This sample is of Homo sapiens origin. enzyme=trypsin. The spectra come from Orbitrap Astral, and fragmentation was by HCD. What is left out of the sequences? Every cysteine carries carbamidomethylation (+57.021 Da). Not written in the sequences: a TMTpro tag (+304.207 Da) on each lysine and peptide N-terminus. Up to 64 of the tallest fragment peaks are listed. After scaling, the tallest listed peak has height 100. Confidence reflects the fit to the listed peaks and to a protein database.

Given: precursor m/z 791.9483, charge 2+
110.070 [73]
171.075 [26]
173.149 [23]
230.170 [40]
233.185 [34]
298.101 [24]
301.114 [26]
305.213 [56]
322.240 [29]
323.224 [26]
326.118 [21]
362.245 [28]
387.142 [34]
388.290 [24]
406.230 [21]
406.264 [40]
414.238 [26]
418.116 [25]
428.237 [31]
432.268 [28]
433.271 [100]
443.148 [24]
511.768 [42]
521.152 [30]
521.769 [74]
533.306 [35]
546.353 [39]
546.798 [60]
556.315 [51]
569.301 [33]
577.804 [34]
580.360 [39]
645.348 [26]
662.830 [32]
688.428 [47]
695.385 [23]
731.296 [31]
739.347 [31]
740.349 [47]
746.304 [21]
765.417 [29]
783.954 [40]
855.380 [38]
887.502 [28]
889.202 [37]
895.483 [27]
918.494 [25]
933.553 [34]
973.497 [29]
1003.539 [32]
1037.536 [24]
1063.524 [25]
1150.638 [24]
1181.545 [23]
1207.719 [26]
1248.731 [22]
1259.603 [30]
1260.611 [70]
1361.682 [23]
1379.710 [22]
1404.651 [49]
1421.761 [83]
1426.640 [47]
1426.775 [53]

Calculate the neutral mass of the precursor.
1581.882 Da; that is (m/z − 1.00728) times 2.

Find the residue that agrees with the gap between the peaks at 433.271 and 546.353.
The gap equals 113.082 and corresponds to leucine or isoleucine (L/I), which has a residue mass of 113.084.

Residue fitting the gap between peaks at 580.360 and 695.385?
A gap of 115.025 fits aspartate (D), residue mass 115.027.

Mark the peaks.
580.36: y2 +EK
695.39: y3 +D
1037.54: y7
1150.64: y8 +L
433.27: b1 +Q
546.35: b2 +L
688.43: b4 +AA
1003.54: b7 +AED
305.21: whole tag

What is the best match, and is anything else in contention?
#1 QLAAAEDEK, 99%